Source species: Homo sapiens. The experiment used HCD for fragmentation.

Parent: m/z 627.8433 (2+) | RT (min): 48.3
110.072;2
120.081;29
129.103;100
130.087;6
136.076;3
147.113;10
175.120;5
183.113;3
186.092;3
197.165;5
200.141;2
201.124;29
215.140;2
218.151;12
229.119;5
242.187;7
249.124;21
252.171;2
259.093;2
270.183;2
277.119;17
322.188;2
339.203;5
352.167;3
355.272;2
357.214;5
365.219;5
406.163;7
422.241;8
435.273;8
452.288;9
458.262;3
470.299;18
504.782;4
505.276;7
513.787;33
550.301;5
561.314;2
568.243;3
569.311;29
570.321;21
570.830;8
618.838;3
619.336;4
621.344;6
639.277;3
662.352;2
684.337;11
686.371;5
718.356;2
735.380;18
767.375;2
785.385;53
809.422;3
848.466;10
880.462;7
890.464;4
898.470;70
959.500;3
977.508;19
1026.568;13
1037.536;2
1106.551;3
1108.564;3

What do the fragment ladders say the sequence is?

Precursor (2+) at m/z 627.8433: neutral mass 1253.672 Da.

y ions: C-terminus first, starting mass water plus a proton (19.018):
y1 147.113: +128.095 = K
y2 218.151: +71.038 = A
y3 365.219: +147.068 = F
y4 422.241: +57.022 = G
y5 569.311: +147.070 = F
y6 684.337: +115.026 = D
y7 785.385: +101.048 = T
y8 898.470: +113.085 = L/I
y9 1026.568: +128.098 = K
Between the last y ion and the whole peptide (MH+): 228.11 = perhaps D + L/I, or E + V, or M + P (order unknown)

The b ions, taken from the N-terminus, build up from a proton (1.007):
b2 229.119: +228.112 = perhaps D + L/I, or E + V, or M + P (order unknown)
b3 357.214: +128.095 = K
b4 470.299: +113.085 = L/I
b6 686.371: +216.072 = perhaps D + T, or E + S (order unknown)
b8 890.464: +204.093 = perhaps F + G (order unknown)
b9 1037.536: +147.072 = F
b10 1108.564: +71.028 = A
Delta (MH+ - H2O - last b): 128.10 = K

Putting the steps together: [228.112]KLTDFGFAK. This is not a full sequence. Each L may be isoleucine.

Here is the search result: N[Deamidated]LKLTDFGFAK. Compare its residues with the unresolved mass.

The gap of 228.112 is N[Deamidated]L, calculated 228.111.
Calculated mass 1253.666 Da; observed 1253.672 Da.

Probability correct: 0.99
Explained peaks: 120.081 = Imm-F, 129.103 = y(1)-H2O, 130.087 = y(1)-NH3, 147.113 = y(1), 200.141 = y(2)-H2O, 201.124 = a(2), 215.140 = int LT, 218.151 = y(2), 229.119 = b(2), 242.187 = int LK, 339.203 = b(3)-H2O, 352.167 = int FGF, 355.272 = int LKL, 357.214 = b(3), 365.219 = y(3), 422.241 = y(4), 452.288 = b(4)-H2O, 458.262 = int KLTD, 470.299 = b(4), 504.782 = y(9)-H2O++, 505.276 = y(9)-NH3++, 513.787 = y(9)++, 569.311 = y(5), 618.838 = parent-H2O++, 684.337 = y(6), 686.371 = b(6), 767.375 = y(7)-H2O, 785.385 = y(7), 880.462 = y(8)-H2O, 890.464 = b(8), 898.470 = y(8), 1026.568 = y(9), 1037.536 = b(9), 1108.564 = b(10)